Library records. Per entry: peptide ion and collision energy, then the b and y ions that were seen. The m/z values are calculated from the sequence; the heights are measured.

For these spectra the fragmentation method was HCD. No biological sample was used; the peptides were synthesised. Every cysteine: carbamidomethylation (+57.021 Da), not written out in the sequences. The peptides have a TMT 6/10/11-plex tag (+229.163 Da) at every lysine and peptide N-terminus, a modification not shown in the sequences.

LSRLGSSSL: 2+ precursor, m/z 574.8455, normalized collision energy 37
m/z=132.102 | height=57 | annotation=y_1
m/z=219.134 | height=100 | annotation=y_2
m/z=306.166 | height=13 | annotation=y_3
m/z=343.254 | height=41 | annotation=b_1
m/z=350.239 | height=8 | annotation=b_4(2+)
m/z=378.750 | height=14 | annotation=b_5(2+)
m/z=422.266 | height=20 | annotation=b_6(2+)
m/z=430.286 | height=13 | annotation=b_2
m/z=450.219 | height=4 | annotation=y_5
m/z=465.782 | height=40 | annotation=b_7(2+)
m/z=509.298 | height=99 | annotation=b_8(2+)
m/z=563.304 | height=7 | annotation=y_6
m/z=586.387 | height=7 | annotation=b_3
m/z=719.405 | height=8 | annotation=y_7
m/z=806.437 | height=39 | annotation=y_8
m/z=843.525 | height=2 | annotation=b_6
m/z=930.557 | height=3 | annotation=b_7
m/z=1017.589 | height=3 | annotation=b_8

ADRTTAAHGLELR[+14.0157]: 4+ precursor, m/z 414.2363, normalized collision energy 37
m/z=189.135 | height=26 | annotation=y_1
m/z=272.676 | height=2 | annotation=y_4(2+)
m/z=286.671 | height=4 | annotation=b_3(2+)
m/z=301.207 | height=3 | annotation=b_1
m/z=302.219 | height=36 | annotation=y_2
m/z=337.195 | height=5 | annotation=b_4(2+)
m/z=351.859 | height=9 | annotation=b_8(3+)
m/z=361.537 | height=3 | annotation=y_10(3+)
m/z=369.716 | height=10 | annotation=y_6(2+)
m/z=370.867 | height=5 | annotation=b_9(3+)
m/z=387.719 | height=13 | annotation=b_5(2+)
m/z=405.235 | height=1 | annotation=y_7(2+)
m/z=416.234 | height=8 | annotation=b_2
m/z=423.238 | height=41 | annotation=b_6(2+)
m/z=431.261 | height=29 | annotation=y_3
m/z=440.754 | height=1 | annotation=y_8(2+)
m/z=458.756 | height=100 | annotation=b_7(2+)
m/z=491.277 | height=1 | annotation=y_9(2+)
m/z=527.286 | height=5 | annotation=b_8(2+)
m/z=541.801 | height=2 | annotation=y_10(2+)
m/z=544.345 | height=12 | annotation=y_4
m/z=555.796 | height=9 | annotation=b_9(2+)
m/z=601.367 | height=42 | annotation=y_5
m/z=612.338 | height=1 | annotation=b_10(2+)
m/z=733.402 | height=1 | annotation=b_12(2+)
m/z=738.426 | height=2 | annotation=y_6
m/z=774.431 | height=1 | annotation=b_5
m/z=845.468 | height=4 | annotation=b_6
m/z=916.505 | height=2 | annotation=b_7

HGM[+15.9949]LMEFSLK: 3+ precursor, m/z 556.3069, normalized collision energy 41
m/z=184.118 | height=11 | annotation=b_1(2+)
m/z=212.629 | height=23 | annotation=b_2(2+)
m/z=286.147 | height=100 | annotation=b_3(2+)
m/z=342.689 | height=41 | annotation=b_4(2+)
m/z=367.229 | height=15 | annotation=b_1
m/z=376.276 | height=81 | annotation=y_1
m/z=408.209 | height=8 | annotation=b_5(2+)
m/z=424.251 | height=41 | annotation=b_2
m/z=472.730 | height=3 | annotation=b_6(2+)
m/z=489.360 | height=44 | annotation=y_2
m/z=571.286 | height=52 | annotation=b_3
m/z=576.392 | height=67 | annotation=y_3
m/z=684.370 | height=21 | annotation=b_4
m/z=723.460 | height=29 | annotation=y_4
m/z=815.411 | height=7 | annotation=b_5
m/z=852.503 | height=17 | annotation=y_5
m/z=944.453 | height=5 | annotation=b_6
m/z=983.543 | height=2 | annotation=y_6

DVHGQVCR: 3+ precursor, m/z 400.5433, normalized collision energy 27
m/z=175.119 | height=11 | annotation=y_1
m/z=291.166 | height=62 | annotation=b_3(2+)
m/z=319.677 | height=17 | annotation=b_4(2+)
m/z=335.150 | height=11 | annotation=y_2
m/z=345.197 | height=70 | annotation=b_1
m/z=378.682 | height=34 | annotation=y_6(2+)
m/z=383.706 | height=22 | annotation=b_5(2+)
m/z=428.216 | height=46 | annotation=y_7(2+)
m/z=433.240 | height=4 | annotation=b_6(2+)
m/z=434.218 | height=27 | annotation=y_3
m/z=444.266 | height=72 | annotation=b_2
m/z=513.255 | height=4 | annotation=b_7(2+)
m/z=562.277 | height=19 | annotation=y_4
m/z=581.324 | height=9 | annotation=b_3
m/z=619.298 | height=100 | annotation=y_5
m/z=638.346 | height=5 | annotation=b_4